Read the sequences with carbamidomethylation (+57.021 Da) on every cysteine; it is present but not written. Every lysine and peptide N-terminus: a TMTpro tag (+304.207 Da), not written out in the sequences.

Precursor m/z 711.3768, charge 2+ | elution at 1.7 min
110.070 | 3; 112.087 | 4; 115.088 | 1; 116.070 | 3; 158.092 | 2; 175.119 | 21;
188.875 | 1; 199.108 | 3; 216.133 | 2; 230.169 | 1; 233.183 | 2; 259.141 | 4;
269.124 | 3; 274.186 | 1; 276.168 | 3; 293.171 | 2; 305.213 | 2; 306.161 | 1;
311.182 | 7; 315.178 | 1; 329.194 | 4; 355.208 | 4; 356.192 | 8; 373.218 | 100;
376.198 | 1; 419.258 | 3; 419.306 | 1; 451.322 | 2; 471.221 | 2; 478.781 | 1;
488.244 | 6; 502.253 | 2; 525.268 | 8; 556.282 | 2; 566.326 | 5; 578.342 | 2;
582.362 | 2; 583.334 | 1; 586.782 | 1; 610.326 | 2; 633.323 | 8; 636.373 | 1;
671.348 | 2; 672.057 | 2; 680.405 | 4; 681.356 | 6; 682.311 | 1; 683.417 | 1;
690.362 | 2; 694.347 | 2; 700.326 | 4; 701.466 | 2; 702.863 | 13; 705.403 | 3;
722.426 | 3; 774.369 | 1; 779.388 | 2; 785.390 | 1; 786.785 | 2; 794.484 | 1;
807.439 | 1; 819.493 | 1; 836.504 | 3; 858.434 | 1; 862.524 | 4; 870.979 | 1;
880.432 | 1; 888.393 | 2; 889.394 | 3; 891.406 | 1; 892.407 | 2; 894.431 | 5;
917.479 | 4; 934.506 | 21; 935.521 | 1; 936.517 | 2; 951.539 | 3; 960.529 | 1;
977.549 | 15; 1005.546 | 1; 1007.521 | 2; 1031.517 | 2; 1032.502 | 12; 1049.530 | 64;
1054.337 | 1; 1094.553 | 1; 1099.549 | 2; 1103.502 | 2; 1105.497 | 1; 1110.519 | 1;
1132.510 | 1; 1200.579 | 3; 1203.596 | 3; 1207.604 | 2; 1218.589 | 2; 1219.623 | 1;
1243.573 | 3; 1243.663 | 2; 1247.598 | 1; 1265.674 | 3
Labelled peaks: {"imm(R-NH3)": 112.087, "y1-NH3": 158.092, "y1": 175.119, "int PT": 199.108, "y2-NH3": 259.141, "y2": 276.168, "intact tag": 305.213, "y3-H2O": 355.208, "y3-NH3": 356.192, "y3": 373.218, "b1": 419.258, "y4-NH3": 471.221, "y4": 488.244, "y8++": 502.253, "b6++": 525.268, "b2": 566.326, "y6-H2O": 682.311, "y6": 700.326, "parent-NH3++": 702.863, "b3-NH3": 705.403, "b3": 722.426, "b5-NH3": 917.479, "b5": 934.506, "b6-H2O": 1031.517, "b6-NH3": 1032.502, "b6": 1049.530}
Matches:
  NFRPDDPTR, firm
Chemical formula: C55[13C]7H97N17[15N]2O19 | Calculated monoisotopic mass: 1420.7384 Da | Mass error: +0.5 ppm | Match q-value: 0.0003 | Protein: Dynamin-2 (DNM2, P50570) | Position in protein: 316-324 | Organism: Homo sapiens | Order taken from the database: P4-D5

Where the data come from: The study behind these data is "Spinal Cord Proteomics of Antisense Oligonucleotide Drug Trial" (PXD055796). Sample species: Homo sapiens. Sample conditions: run type: fraction series; material: spinal cord tissue; extract: high-pH reversed-phase peptide fraction; fraction: 62. Proteolysis: trypsin. Acquisition details: instrument Orbitrap Astral, fragmentation HCD.